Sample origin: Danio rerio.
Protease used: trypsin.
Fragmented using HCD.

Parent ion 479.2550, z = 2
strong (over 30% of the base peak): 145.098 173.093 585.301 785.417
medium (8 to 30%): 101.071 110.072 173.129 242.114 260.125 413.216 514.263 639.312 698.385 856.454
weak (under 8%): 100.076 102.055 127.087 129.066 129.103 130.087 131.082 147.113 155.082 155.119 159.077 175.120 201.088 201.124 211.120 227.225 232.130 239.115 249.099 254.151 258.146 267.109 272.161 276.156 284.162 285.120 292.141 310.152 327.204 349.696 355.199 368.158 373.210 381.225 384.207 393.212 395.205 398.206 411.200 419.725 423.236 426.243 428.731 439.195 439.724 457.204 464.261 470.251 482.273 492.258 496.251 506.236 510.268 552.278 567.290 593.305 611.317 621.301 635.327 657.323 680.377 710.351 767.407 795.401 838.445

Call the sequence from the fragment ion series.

The precursor m/z of 479.2550 at charge 2+ translates to a neutral mass of 956.495 Da.

y series read C-terminus first; origin at water plus a proton (19.018):
y1 147.113: +128.095 = K
y2 276.156: +129.043 = E
y3 413.216: +137.060 = H
y4 514.263: +101.047 = T
y5 585.301: +71.038 = A
y6 698.385: +113.084 = L/I
y7 785.417: +87.032 = S
y8 856.454: +71.037 = A
Final y -> MH+: 101.05 = T

The b ions, taken from the N-terminus, build up from a proton (1.007):
b2 173.093: +172.086 = a gap that may be A + T (this step gives no order)
b3 260.125: +87.032 = S
b4 373.210: +113.085 = L/I

Answer: the peptide is TASLATHEK, with calculated mass 956.493 Da. The ladders do not distinguish L from I.

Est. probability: 99%
Annotation: y1 = 147.113, y2 = 276.156, y3 = 413.216, y4 = 514.263, y5 = 585.301, y6 = 698.385, y6 2+ = 349.696, y7 = 785.417, y7 2+ = 393.212, y8 = 856.454, y8 2+ = 428.731, b2 = 173.093, b3 = 260.125, b4 = 373.210, y1-H2O = 129.103, y1-NH3 = 130.087, y2-H2O = 258.146, y3-H2O = 395.205, y4-H2O = 496.251, y5-H2O = 567.290, y6-H2O = 680.377, y7-H2O = 767.407, y7-H2O 2+ = 384.207, y8-H2O = 838.445, y8-H2O 2+ = 419.725, b2-H2O = 155.082, b3-H2O = 242.114, b4-H2O = 355.199, a2 = 145.098, a3 = 232.130, precursor-H2O 2+ = 470.251, AS-CO internal = 131.082, AS internal = 159.077, SL-CO internal = 173.129, SL internal = 201.124, TH-CO internal = 211.120, TH internal = 239.115, HE-H2O internal = 249.099, ASL-H2O internal = 254.151, HE internal = 267.109, ASL internal = 272.161, ATH-H2O internal = 292.141, ATH internal = 310.152, THE internal = 368.158, LATH internal = 423.236, ATHE internal = 439.195, immonium E = 102.055, immonium H = 110.072